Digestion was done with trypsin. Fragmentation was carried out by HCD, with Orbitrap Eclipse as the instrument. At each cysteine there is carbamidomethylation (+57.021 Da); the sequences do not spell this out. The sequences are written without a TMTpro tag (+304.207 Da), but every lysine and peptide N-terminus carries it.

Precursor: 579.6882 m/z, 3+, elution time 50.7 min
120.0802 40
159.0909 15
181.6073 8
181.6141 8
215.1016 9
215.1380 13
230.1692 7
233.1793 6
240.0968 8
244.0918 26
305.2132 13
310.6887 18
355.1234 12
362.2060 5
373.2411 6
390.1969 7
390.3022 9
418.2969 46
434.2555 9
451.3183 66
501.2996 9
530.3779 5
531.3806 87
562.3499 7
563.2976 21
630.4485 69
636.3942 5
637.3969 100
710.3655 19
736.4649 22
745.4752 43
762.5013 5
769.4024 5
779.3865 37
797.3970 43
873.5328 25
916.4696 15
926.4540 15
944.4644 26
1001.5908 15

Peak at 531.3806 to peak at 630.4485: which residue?
Observed 99.0679, residue mass 99.0684, matched to valine (V).

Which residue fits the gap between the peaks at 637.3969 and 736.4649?
Gap of 99.0680 observed, consistent with residue mass 99.0684 for valine (V).

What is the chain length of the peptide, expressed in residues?
Residues: 9.

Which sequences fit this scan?
ILVDQQVWK
Confidence in the match: confident, 99%

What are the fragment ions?
| m/z | ion |
|---|---|
| 451.3183 | y1 +K |
| 637.3969 | y2 +W |
| 736.4649 | y3 +V |
| 418.2969 | b1 +I |
| 531.3806 | b2 +L |
| 630.4485 | b3 +V |
| 745.4752 | b4 +D |
| 873.5328 | b5 +Q |
| 1001.5908 | b6 +Q |
| 310.6887 | y2-NH3++ |
| 390.3022 | a1 |
| 215.1016 | int VD |
| 244.0918 | int DQ |
| 159.0909 | imm(W) |
| 305.2132 | cleaved tag |

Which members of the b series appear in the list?
b1, b2, b3, b4, b5 and b6.

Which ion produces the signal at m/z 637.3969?
The peak at m/z 637.3969 is y2: the last 2 residues (WK), charge 1+.

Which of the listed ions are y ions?
y1, y2 and y3.